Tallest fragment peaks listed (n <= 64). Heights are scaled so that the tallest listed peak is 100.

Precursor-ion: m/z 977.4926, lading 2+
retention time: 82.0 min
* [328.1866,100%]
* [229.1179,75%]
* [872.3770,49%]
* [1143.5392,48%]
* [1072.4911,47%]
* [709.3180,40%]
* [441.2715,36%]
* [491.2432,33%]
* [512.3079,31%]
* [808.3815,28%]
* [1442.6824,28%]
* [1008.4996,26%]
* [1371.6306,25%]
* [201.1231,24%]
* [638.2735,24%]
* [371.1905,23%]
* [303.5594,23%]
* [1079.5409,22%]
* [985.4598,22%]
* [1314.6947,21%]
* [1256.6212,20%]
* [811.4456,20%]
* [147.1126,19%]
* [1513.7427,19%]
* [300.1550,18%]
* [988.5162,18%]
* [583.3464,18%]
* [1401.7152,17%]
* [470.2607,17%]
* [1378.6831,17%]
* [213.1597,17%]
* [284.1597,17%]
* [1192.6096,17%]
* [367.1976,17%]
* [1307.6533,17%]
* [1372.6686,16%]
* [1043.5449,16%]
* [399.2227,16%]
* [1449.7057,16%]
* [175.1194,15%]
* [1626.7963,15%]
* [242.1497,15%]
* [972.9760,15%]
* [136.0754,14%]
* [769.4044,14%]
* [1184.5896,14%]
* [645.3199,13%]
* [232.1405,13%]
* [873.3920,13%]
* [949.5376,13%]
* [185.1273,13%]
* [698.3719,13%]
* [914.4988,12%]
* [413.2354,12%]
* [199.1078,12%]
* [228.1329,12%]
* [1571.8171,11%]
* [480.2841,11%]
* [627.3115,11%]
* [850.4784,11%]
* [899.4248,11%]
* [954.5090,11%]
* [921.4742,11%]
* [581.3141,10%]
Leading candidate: DLVLAADLASLYAM[+15.9949]TQDK (prob. 99%)
Mods: oxidation on M14 | Formula: C85H140N20O30S | Error: -3.0 ppm | Observed mass: 1952.971 Da
Peak identities: 147.1126 -> y(1), 491.2432 -> y(4), 638.2735 -> y(5), 709.3180 -> y(6), 872.3770 -> y(7), 985.4598 -> y(8), 1072.4911 -> y(9), 1143.5392 -> y(10), 1256.6212 -> y(11), 1371.6306 -> y(12), 1442.6824 -> y(13), 1513.7427 -> y(14), 1626.7963 -> y(15), 229.1179 -> b(2), 328.1866 -> b(3), 441.2715 -> b(4), 512.3079 -> b(5), 583.3464 -> b(6), 698.3719 -> b(7), 811.4456 -> b(8), 645.3199 -> y(6)-CH4SO, 808.3815 -> y(7)-CH4SO, 1008.4996 -> y(9)-CH4SO, 1079.5409 -> y(10)-CH4SO, 1307.6533 -> y(12)-CH4SO, 1378.6831 -> y(13)-CH4SO, 201.1231 -> a(2), 185.1273 -> int(LA), 213.1597 -> int(LV), 300.1550 -> int(ADL), 371.1905 -> int(LAAD), 136.0754 -> imm. Y

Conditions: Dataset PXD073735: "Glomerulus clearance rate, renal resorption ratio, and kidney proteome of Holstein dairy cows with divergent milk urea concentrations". Source species: Bos taurus. The sample: strain: German Holstein; material: kidney cortex and medulla; medium: total mixed ration, 15% crude protein. Digest: trypsin. What were the spectra measured on? Q Exactive HF.